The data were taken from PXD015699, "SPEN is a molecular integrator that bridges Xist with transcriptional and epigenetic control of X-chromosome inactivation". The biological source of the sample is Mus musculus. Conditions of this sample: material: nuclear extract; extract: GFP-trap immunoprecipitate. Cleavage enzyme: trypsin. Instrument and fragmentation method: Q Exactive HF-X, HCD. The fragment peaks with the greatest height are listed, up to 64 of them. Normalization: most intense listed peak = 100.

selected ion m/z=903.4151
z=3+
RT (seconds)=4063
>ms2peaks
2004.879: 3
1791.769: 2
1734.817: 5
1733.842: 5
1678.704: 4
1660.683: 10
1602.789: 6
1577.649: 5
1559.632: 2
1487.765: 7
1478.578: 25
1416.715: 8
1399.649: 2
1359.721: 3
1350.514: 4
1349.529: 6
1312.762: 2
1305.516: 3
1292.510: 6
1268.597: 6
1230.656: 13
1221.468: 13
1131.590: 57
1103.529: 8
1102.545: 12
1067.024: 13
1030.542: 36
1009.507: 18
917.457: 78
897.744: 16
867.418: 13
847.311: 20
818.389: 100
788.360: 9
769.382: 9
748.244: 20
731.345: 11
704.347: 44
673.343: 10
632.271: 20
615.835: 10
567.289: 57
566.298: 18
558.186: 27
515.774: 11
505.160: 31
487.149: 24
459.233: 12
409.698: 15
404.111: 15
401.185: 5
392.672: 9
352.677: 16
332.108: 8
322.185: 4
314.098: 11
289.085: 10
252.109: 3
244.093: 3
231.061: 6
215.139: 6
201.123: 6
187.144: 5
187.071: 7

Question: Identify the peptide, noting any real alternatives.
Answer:
1. (ac)-MDDTADGVKMDAGEVTLVNHGSTFR (prob. 0.99)

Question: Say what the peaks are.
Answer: 818.39 y7, 917.46 y8, 567.29 y5, 1131.59 y10, 704.35 y6, 1030.54 y9, 505.16 b4, 558.19 b5-18, 1478.58 b14, 487.15 b4-18, 847.31 b8, 748.24 b7, 1009.51 y19^2, 566.30 y10^2, 352.68 y6^2, 897.74 p-17^3, 404.11 b3, 409.70 y7^2, 1221.47 b11, 1230.66 y11, 1067.02 y20^2, 867.42 y16^2, 1102.55 y21^2, 459.23 y8^2, 515.77 y9^2, 314.10 internal DDT-18, 289.09 b2, 1660.68 b16-18, 615.84 y11^2, 332.11 internal DDT, 1416.72 y13, 187.07 internal AD, 1487.77 y14, 201.12 internal VT, 1292.51 b12, 231.06 internal DD, 215.14 internal TL, 1602.79 y15, 1349.53 b13, 1577.65 b15, 401.19 y7-17^2, 187.14 internal TL-28, 1733.84 y16, 1678.70 b16, 322.19 y2, 252.11 internal NH, 244.09 internal ADG, 2004.88 b19, 1791.77 b17, 1559.63 b15-18

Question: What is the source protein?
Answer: Sentrin-specific protease 1 (Senp1, P59110), residues 1 to 25.

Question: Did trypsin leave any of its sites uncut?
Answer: 1 found, after K9.